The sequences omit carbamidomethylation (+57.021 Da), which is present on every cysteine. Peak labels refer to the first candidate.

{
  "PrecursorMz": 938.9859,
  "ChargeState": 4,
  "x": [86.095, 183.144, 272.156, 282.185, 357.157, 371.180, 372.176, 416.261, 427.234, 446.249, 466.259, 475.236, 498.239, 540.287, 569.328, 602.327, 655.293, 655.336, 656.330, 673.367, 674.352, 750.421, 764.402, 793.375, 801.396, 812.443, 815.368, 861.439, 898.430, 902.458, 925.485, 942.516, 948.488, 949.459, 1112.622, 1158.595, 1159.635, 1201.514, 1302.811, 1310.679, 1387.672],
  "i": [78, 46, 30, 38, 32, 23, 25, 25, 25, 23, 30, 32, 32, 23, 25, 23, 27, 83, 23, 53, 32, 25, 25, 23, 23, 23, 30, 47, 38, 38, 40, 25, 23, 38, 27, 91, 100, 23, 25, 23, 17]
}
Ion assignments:
ion	m/z
y3 +LQR	416.26
y6 +GAE	673.37
y8 +TS	861.44
y9 +S	948.49
y11 +PL	1158.60
b3 +SAI	272.16
y6-NH3	656.33
y15-NH3++	793.38
b8-NH3	898.43
immonium L/I	86.10
Proposed peptides:
  SAILNEWTLTPLALSGLCPLSELDPLSTSGAELQR 0.60

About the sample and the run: Taxonomy: Homo sapiens. Protein digestion was performed with trypsin. Data were collected on TripleTOF 5600.